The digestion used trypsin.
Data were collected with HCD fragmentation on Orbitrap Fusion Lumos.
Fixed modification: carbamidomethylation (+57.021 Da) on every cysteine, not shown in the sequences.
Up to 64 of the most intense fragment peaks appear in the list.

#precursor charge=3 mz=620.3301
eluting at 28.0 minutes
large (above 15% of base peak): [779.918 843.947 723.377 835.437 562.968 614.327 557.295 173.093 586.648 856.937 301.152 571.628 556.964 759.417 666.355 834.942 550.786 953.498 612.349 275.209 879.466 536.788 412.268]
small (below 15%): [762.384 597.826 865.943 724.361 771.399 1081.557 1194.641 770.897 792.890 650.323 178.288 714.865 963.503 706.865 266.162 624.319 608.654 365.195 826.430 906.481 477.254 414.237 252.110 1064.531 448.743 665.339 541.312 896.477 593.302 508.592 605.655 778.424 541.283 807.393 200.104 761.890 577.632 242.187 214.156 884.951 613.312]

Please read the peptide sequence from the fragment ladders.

With m/z 620.3301 and charge 3+, the precursor has a neutral mass of 1857.968 Da.

Here is the y series, read from the C-terminus and starting from water plus a proton (19.018):
y2 275.209: +256.191 = perhaps K + K
y3 412.268: +137.059 = H
y4 541.312: +129.044 = E
y5 612.349: +71.037 = A
y6 759.417: +147.068 = F
y7 896.477: +137.060 = H
y8 953.498: +57.021 = G
y9 1081.557: +128.059 = Q
y10 1194.641: +113.084 = L/I
Last y ion to MH+: 664.33 = a stretch that the mass alone does not identify

Start at 1.007 (a proton) and follow the b series from the N-terminus:
b2 173.093: +172.086 = a mass that would fit A + T
b3 301.152: +128.059 = Q
b4 414.237: +113.085 = L/I
b6 665.339: +251.102 = a mass that would fit H + N
b7 778.424: +113.085 = L/I
b8 906.481: +128.057 = Q
b9 963.503: +57.022 = G

What the steps support is (172.086 Da)QL(251.102 Da)LQGHFAEH(256.191 Da); they leave the rest open. Mass does not tell L from I, so L stands for either.

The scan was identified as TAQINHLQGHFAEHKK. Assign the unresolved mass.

172.086 = TA (calculated 172.085)
251.102 = NH (calculated 251.102)
256.191 = KK (calculated 256.190)
The peptide's calculated mass is 1857.960 Da.

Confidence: 0.99
Ions assigned: {"779.918": "y13^2+", "843.947": "y14^2+", "723.377": "y12^2+", "835.437": "y14-NH3^2+", "562.968": "y14^3+", "614.327": "prec-H2O^3+", "173.093": "b2", "586.648": "y15^3+", "856.937": "b15^2+", "301.152": "b3", "759.417": "y6", "666.355": "y11^2+", "834.942": "y14-H2O^2+", "550.786": "b10^2+", "953.498": "y8", "612.349": "y5", "275.209": "y2", "879.466": "y15^2+", "412.268": "y3", "597.826": "y10^2+", "724.361": "b13^2+", "771.399": "y13-NH3^2+", "1081.557": "y9", "1194.641": "y10", "792.890": "b14^2+", "714.865": "y12-NH3^2+", "963.503": "b9", "266.162": "HK internal", "624.319": "b11^2+", "365.195": "INH internal", "906.481": "b8", "477.254": "y8^2+", "414.237": "b4", "252.110": "NH internal", "1064.531": "y9-NH3", "448.743": "y7^2+", "665.339": "b6", "541.312": "y4", "896.477": "y7", "778.424": "b7", "541.283": "y9^2+", "200.104": "AQ internal"}